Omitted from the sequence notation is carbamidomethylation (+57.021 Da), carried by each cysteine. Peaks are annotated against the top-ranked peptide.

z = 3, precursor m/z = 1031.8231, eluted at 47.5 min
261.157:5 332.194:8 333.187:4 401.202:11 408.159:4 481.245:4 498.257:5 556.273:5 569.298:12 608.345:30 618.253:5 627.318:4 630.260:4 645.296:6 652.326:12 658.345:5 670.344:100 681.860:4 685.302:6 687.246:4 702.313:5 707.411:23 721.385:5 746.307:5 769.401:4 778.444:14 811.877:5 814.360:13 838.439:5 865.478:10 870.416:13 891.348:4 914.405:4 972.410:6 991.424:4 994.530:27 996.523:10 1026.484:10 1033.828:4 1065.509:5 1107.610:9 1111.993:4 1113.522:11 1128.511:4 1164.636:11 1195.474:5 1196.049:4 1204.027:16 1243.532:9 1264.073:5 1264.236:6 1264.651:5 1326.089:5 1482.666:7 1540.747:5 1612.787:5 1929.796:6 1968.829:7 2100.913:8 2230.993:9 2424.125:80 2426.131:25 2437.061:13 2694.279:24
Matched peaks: 261.16 y2 | 332.19 y3 | 608.35 y5 | 707.41 y6 | 778.44 y7 | 865.48 y8 | 994.53 y9 | 1107.61 y10 | 1164.64 y11 | 1540.75 y14 | 870.42 y16^2+ | 1128.51 y20^2+ | 2424.13 y22 | 401.20 b4 | 498.26 b5 | 569.30 b6 | 670.34 b7 | 838.44 b9 | 1482.67 b14 | 1929.80 b18 | 681.86 y13-H2O^2+ | 1204.03 y22-NH3^2+ | 652.33 b7-H2O | 1968.83 b19-H2O | 685.30 internal PACDLQ
Leading candidate: TALDPATPACDLQQACDTGIESAVYIANK (99%)
PTMs: only the fixed ones
Theoretical neutral mass: 3092.4431 Da
Intensity explained: 61%
Backbone bonds with an ion: 17 of 28
Protein match: 3-ketoacyl-CoA thiolase (Fjoh_3321, A5FEN3)
Residues: 79-107
Neutral mass: 3092.447 Da
Stretches of unproven order: T1-D4, P8-A9, C10-Q13, C16-T18, Y25-I26, N28-K29

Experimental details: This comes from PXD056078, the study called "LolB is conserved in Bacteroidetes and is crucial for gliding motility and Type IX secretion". In terms of species, the sample is from Flavobacterium johnsoniae. Enzymatic digestion was performed using trypsin. The mass spectrometer was timsTOF Pro.